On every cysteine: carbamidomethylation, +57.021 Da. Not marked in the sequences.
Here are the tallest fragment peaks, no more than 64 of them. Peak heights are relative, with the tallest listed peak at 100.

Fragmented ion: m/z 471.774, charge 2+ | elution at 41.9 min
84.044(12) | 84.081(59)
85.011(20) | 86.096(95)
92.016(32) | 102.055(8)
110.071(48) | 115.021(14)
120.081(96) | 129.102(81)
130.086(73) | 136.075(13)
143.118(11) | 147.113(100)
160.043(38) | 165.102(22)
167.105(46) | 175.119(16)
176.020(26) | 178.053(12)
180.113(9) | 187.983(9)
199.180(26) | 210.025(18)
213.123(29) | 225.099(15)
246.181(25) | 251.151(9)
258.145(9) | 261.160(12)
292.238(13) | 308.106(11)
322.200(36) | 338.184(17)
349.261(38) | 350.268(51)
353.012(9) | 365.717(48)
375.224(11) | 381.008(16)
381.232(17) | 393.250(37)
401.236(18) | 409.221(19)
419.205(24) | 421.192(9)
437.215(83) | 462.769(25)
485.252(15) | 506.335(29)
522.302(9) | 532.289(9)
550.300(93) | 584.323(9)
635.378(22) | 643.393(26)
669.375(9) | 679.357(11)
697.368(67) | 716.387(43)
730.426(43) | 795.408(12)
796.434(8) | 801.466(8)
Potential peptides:
#1 [Formyl]-LASHIFVK: highly likely, 90%
Molecular formula: C45H71N11O11
Backbone bonds with an ion: 7 of 7
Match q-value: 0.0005
Protein match: Tight junction protein 1 (Tjp1, P39447)
Position in protein: 202-209
Species: Mus musculus
Matched peaks: immonium K-NH3 at 84.081; immonium L/I at 86.096; immonium H at 110.071; immonium F at 120.081; y1-H2O at 129.102; y1-NH3 at 130.086; y1 at 147.113; b2 at 213.123; internal-SH at 225.099; y2 at 246.181; internal-HI at 251.151; internal-IF at 261.160; y5^2 at 322.200; internal-SHI at 338.184; y6^2 at 365.717; y3 at 393.250; y7^2 at 401.236; a4 at 409.221; b4-H2O at 419.205; b4 at 437.215; precursor-H2O^2 at 462.769; internal-SHIF at 485.252; y4 at 506.335; a5 at 522.302; b5-H2O at 532.289; b5 at 550.300; y5 at 643.393; a6 at 669.375; b6-H2O at 679.357; b6 at 697.368; y6 at 730.426; b7 at 796.434; y7 at 801.466

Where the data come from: The sample comes from Mus musculus. The sample: material: keratinocytes; genotype: Cre-inducible TurboID-MAP3K1 transgenic. Digestion enzyme: trypsin. Instrument and fragmentation method: Orbitrap Eclipse, HCD.